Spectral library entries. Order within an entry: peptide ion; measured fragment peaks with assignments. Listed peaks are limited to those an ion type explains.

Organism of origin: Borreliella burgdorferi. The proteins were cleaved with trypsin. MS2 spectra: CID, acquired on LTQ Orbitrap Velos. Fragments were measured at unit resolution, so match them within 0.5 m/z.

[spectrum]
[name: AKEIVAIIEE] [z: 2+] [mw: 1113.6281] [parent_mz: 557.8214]
Ion m/z|Intensity|ion
259.15|11|y2-H2O
277.17|9|y2
390.30|54|y3
391.31|4|y3 13C
442.32|9|b4
443.32|1|b4 13C
484.38|7|b9^2
503.32|18|y4
504.30|2|y4 13C
541.35|51|b5
542.35|7|b5 13C
548.94|4|p-H2O^2
574.23|36|y5
575.31|5|y5 13C
612.35|30|b6
613.41|5|b6 13C
673.35|9|y6
674.45|1|y6 13C
725.43|100|b7
726.56|20|b7 13C
838.50|36|b8
839.55|9|b8 13C
915.42|2|y8
967.51|17|b9
968.53|5|b9 13C
Confidence: near certain

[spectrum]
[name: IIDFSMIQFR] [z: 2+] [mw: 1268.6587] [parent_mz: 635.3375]
Ion m/z|Intensity|ion
199.16|10|a2
227.16|12|b2
322.30|18|y2
342.36|12|b3
450.36|37|y3
451.30|6|y3 13C
461.35|9|a4
489.33|8|b4
558.34|6|b5-H2O
563.38|38|y4
564.35|8|y4 13C
576.33|15|b5
577.31|5|b5 13C
578.98|6|y9^2
626.64|33|p-H2O^2
694.43|23|y5
695.51|7|y5 13C
707.33|24|b6
708.44|6|b6 13C
781.46|39|y6
782.50|13|y6 13C
802.49|5|b7-H2O
820.34|21|b7
821.49|6|b7 13C
928.47|27|y7
929.46|11|y7 13C
948.49|15|b8
949.48|6|b8 13C
1025.51|4|y8-H2O
1043.50|100|y8
1044.52|45|y8 13C
1095.49|6|b9
Confidence: near certain

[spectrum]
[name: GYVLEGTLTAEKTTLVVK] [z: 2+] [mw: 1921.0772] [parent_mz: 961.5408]
Ion m/z|Intensity|ion
660.47|15|y6
681.14|26|y13^2
702.44|15|b7-H2O
788.62|24|y7
789.64|14|y7 13C
802.24|47|y15^2
815.51|28|b8-H2O
816.54|8|b8-H2O 13C
851.75|24|y16^2
899.53|7|y8-H2O
917.61|39|y8
918.64|18|y8 13C
934.63|8|b9
952.75|98|p-H2O^2
988.65|44|y9
989.64|22|y9 13C
1089.63|100|y10
1090.66|49|y10 13C
1116.64|13|b11-H2O
1202.70|45|y11
1203.78|24|y11 13C
1303.71|20|y12
1304.81|12|y12 13C
1360.80|77|y13
1361.87|54|y13 13C
1489.80|33|y14
1490.84|22|y14 13C
1577.91|11|b15
1578.85|10|b15 13C
1602.91|10|y15
1603.97|9|y15 13C
1676.90|25|b16
1677.96|22|b16 13C
1775.89|13|b17
1776.98|10|b17 13C
Confidence: near certain